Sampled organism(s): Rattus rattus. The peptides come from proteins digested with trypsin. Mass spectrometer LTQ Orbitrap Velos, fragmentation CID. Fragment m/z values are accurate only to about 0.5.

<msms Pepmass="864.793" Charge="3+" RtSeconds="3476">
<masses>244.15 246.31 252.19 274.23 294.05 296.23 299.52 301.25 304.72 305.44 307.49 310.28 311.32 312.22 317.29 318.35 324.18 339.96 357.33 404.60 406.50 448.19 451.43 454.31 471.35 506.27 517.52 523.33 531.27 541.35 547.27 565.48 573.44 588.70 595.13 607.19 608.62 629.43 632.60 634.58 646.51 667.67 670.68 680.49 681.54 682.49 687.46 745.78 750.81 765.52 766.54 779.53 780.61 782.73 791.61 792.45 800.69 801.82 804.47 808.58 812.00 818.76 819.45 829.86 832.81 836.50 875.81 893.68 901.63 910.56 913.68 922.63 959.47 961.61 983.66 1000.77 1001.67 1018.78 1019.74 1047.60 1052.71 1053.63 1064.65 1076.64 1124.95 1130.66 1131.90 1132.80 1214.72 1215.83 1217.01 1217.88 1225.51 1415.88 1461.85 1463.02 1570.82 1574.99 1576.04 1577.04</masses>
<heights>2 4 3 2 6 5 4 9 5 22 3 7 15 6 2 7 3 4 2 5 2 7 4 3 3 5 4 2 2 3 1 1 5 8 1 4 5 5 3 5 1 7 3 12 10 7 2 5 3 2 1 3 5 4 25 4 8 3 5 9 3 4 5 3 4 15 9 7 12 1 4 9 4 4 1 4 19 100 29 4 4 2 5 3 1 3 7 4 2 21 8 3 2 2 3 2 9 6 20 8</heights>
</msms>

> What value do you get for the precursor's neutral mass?
2591.357 Da, calculated as (m/z − 1.00728) × 3.

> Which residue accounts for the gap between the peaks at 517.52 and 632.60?
The peaks are 115.08 apart, matching aspartate (D) with residue mass 115.03.

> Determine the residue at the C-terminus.
It is lysine (K).

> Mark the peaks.
m/z 451.43: y1
m/z 517.52: b2
m/z 565.48: y3
m/z 632.60: b3
m/z 680.49: y4
m/z 745.78: b4
m/z 791.61: y5-NH3
m/z 792.45: y5-NH3 iso1
m/z 808.58: y5
m/z 836.50: b11^2
m/z 1000.77: y7-H2O
m/z 1001.67: y7-NH3
m/z 1018.78: y7
m/z 1019.74: y7 iso1
m/z 1052.71: b6
m/z 1053.63: b6 iso1
m/z 1131.90: y8
m/z 1132.80: y8 iso1
m/z 1215.83: b7
m/z 1217.01: b7 iso1
m/z 1461.85: b9
m/z 1463.02: b9 iso1
m/z 1574.99: b10

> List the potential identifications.
- [iTRAQ8plex]-VLDLM[Oxidation]C[Carbamidomethyl]YM[Oxidation]VLPIQDGGK[iTRAQ8plex] 0.99

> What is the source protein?
Integrator complex subunit 10 (Ints10, A0ABK0M081, Rattus norvegicus), residues 569 to 585.

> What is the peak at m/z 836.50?
Assignment for m/z 836.50: b11^2, i.e. the first 11 residues (VLDLMCYMVLP), charge 2+.